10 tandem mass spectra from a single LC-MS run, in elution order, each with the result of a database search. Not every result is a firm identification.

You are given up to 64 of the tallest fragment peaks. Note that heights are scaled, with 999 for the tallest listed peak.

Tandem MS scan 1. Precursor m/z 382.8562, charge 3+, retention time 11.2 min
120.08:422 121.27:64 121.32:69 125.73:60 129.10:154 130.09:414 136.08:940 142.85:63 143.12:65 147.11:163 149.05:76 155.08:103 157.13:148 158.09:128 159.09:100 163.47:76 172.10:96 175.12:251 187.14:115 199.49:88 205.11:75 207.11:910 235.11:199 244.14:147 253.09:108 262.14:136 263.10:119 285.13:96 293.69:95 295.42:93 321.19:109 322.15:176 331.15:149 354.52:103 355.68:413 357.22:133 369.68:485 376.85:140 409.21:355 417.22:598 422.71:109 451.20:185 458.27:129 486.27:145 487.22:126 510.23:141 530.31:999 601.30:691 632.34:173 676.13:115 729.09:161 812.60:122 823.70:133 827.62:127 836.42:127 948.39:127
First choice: RSIEDHFDK
Chance of being right: 99%
Peak labels:
601.30,b5
369.68,b6(2+)
120.08,imm. F
130.09,y1-NH3
409.21,y3
147.11,y1
129.10,y1-H2O
331.15,y5(2+)
244.14,b2
486.27,b4
376.85,parent-H2O(3+)
262.14,y2
357.22,b3
458.27,a4
205.11,y3(2+)

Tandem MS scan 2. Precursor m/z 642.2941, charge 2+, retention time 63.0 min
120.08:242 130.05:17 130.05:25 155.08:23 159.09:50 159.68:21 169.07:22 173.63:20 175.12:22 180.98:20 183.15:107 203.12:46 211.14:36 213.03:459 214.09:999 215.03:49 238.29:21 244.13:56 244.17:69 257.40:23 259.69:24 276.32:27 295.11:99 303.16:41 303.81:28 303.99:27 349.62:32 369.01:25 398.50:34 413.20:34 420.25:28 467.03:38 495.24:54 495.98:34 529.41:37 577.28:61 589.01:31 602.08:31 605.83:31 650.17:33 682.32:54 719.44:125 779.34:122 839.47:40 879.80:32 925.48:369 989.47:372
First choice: FM(ox)PLSDWM(ox)PK
Chance of being right: 90%
Peak labels:
989.47,y8
925.48,y8-CH4SO
120.08,imm. F
779.34,y6
295.11,b2
244.17,y2
577.28,y4
495.24,y8(2+)
159.09,imm. W
413.20,internal PLSD

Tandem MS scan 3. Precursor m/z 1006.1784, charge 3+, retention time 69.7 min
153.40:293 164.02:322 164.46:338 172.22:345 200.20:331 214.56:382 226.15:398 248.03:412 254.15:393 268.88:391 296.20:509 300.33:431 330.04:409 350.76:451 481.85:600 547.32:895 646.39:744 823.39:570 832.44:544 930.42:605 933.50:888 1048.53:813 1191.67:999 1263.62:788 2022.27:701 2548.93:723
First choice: IGPVTVGGQSPVVVQSM(ox)TNTDTADVTATVR
Chance of being right: 60%
Peak labels:
1191.67,b13
547.32,y5
933.50,y9
1048.53,y10
1263.62,y12
646.39,y6
296.20,internal PVV
254.15,internal GPV

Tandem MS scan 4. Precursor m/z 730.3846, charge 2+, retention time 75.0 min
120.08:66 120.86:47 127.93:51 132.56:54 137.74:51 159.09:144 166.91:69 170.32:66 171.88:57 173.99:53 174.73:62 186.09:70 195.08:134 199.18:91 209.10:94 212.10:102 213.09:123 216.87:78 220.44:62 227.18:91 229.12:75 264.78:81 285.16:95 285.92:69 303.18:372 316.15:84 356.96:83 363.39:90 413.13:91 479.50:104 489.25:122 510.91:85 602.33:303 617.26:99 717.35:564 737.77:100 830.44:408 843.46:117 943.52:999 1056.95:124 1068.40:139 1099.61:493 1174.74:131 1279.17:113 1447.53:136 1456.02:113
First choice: MTQGVLLDLADAGR
Chance of being right: 99%
Peak labels:
943.52,y9
717.35,y7
1099.61,y11
830.44,y8
303.18,y3
602.33,y6
489.25,y5
285.16,internal QGV
199.18,internal LL-CO
227.18,internal LL
229.12,internal LD
186.09,internal QG

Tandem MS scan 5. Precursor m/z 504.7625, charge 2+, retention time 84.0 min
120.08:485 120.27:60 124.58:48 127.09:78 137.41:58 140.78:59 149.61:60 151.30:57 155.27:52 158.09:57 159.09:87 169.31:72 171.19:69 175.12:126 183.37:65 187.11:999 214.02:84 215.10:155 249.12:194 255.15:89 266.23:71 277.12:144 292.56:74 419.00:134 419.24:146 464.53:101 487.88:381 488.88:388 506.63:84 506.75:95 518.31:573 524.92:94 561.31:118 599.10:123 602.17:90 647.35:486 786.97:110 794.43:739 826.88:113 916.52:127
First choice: DVFEVLMR
Chance of being right: 99%
Peak labels:
187.11,a2
794.43,y6
518.31,y4
647.35,y5
120.08,imm. F
249.12,internal FE-CO
215.10,b2
419.24,y3
277.12,internal FE
175.12,y1
158.09,y1-NH3

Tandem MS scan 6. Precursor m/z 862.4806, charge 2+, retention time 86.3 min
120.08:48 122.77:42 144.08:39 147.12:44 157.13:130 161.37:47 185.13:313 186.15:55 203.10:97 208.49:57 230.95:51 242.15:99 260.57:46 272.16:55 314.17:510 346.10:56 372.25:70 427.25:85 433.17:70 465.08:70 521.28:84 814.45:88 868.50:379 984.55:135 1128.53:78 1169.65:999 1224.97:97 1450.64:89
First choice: ALELQPGFPGAALNLGR
Chance of being right: 90%
Peak labels:
1169.65,y12
314.17,b3
868.50,y9
185.13,b2
157.13,a2
242.15,internal LQ
427.25,b4
120.08,imm. F

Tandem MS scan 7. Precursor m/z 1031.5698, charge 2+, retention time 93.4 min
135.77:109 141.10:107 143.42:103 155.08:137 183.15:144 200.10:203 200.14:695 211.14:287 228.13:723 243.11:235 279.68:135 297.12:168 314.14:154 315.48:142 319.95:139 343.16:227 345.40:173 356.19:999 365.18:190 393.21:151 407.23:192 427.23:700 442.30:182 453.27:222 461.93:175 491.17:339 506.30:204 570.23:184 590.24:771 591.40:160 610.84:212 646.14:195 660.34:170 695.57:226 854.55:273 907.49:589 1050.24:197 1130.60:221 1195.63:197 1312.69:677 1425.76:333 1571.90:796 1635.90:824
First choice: LNQAPIIEYLTSNVVLM(ox)K
Chance of being right: 90%
Peak labels:
356.19,b3
1635.90,y14
1571.90,y14-CH4SO
228.13,b2
427.23,b4
200.14,a2
1312.69,y11
907.49,y8
1425.76,y12
211.14,internal PI
243.11,internal NQ
453.27,internal PIIE
506.30,y4
200.10,internal QA
407.23,y3
442.30,y4-CH4SO
314.14,internal NQA
183.15,internal PI-CO

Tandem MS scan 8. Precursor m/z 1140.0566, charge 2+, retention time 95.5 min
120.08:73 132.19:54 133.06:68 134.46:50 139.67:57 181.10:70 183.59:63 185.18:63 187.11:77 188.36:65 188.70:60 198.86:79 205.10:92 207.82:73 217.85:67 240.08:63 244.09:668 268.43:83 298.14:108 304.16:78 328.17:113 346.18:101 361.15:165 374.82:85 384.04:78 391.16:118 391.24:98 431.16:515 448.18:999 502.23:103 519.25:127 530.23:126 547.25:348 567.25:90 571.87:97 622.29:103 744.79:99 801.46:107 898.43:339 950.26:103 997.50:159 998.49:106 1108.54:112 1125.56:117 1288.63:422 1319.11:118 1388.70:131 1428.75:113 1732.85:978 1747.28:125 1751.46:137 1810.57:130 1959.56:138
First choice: DQFGVPTFVYQVSGEYAMLK
Chance of being right: 90%
Peak labels:
448.18,b4
1732.85,y15
244.09,b2
431.16,b4-NH3
1288.63,y11
547.25,b5
898.43,y8
997.50,y9
530.23,b5-NH3
391.16,b3
1125.56,y10
328.17,internal PTF-H2O
1108.54,y10-NH3
346.18,internal PTF
391.24,y3
205.10,internal FG
304.16,internal FGV
187.11,internal VS
120.08,imm. F

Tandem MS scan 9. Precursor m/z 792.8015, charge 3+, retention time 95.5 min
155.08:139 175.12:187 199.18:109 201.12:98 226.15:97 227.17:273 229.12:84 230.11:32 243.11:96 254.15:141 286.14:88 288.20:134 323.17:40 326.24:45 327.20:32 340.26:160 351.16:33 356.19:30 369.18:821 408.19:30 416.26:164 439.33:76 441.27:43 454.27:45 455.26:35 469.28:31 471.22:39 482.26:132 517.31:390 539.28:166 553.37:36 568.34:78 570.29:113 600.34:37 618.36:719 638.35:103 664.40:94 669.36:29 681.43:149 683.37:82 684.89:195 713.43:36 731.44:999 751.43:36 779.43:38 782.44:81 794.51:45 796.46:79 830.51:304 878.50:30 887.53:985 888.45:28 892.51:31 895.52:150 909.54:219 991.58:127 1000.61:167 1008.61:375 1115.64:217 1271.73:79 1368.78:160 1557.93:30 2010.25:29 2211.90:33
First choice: LIIVNQIDVPGVDLGVLTTQIR
Chance of being right: 99%
Peak labels:
731.44,y6
887.53,y8
369.18,internal DVPG
618.36,y5
517.31,y4
1008.61,b9
830.51,y7
227.17,b2
909.54,b8
1115.64,y10
684.89,y13(2+)
175.12,y1
1000.61,y9
539.28,internal PGVDLG
416.26,y3
1368.78,y13
340.26,b3
681.43,b6
254.15,internal VPG
155.08,internal PG
288.20,y2
482.26,internal PGVDL
991.58,b9-NH3
199.18,a2
201.12,internal ID-CO
243.11,internal NQ
664.40,b6-NH3
286.14,internal DLG
229.12,internal ID
1271.73,y12
439.33,b4
794.51,b7
326.24,internal IIV
471.22,internal NQID
600.34,y5-H2O
713.43,y6-H2O
553.37,b5
455.26,internal IVNQ
327.20,internal IVN
230.11,internal TQ
892.51,b8-NH3
356.19,internal NQI

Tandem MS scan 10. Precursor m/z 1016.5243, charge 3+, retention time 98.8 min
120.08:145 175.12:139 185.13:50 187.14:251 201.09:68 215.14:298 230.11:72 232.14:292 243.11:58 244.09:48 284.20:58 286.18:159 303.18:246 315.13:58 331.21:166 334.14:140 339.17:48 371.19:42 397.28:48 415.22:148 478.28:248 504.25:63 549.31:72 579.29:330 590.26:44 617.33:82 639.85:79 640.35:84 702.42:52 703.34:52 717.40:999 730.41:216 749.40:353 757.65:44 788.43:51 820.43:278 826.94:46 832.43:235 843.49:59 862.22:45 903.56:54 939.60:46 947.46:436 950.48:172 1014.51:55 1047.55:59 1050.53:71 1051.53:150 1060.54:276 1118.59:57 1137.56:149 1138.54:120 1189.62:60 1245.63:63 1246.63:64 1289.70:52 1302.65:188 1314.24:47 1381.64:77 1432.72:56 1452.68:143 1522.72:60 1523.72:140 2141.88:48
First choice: FADLGLILFDQAQLAEGGQLDDPAAFVGR
Chance of being right: 99%
Peak labels:
717.40,y7
947.46,y9
232.14,y2
1060.54,y10
478.28,y4
832.43,y8
730.41,b7
1302.65,y13
331.21,y3
120.08,imm. F
334.14,b3
175.12,y1
617.33,b6
549.31,y5
201.09,internal AE
1246.63,y12+i
504.25,b5
1245.63,y12
843.49,b8
315.13,internal DQA
243.11,internal GGQ
284.20,internal LGL
702.42,a7
185.13,internal LA
397.28,internal LGLI
244.09,internal DQ
371.19,internal LAEG
Looks chimeric with: TLAEPIGTELVTALLAADQSTEAGIFEQR, charge 3, m/z 1015.53; its peaks: b2 215.14, b3 286.18, y2 303.18, b4 415.22, y4 579.29, y6 749.40, y7 820.43, y9 1050.53, y10 1137.56, y14 1522.72

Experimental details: The sample was obtained from Candidatus Thiodictyon syntrophicum str. Cad16. Experimental condition: strain: Cad16T; genome: GCA_002813775.1; material: cells from in situ dialysis bag culture; medium: autotrophic Pfennig's medium II; setting: Lake Cadagno chemocline, in situ. Proteolytic enzyme: trypsin. Instrument and fragmentation method: Q Exactive, HCD.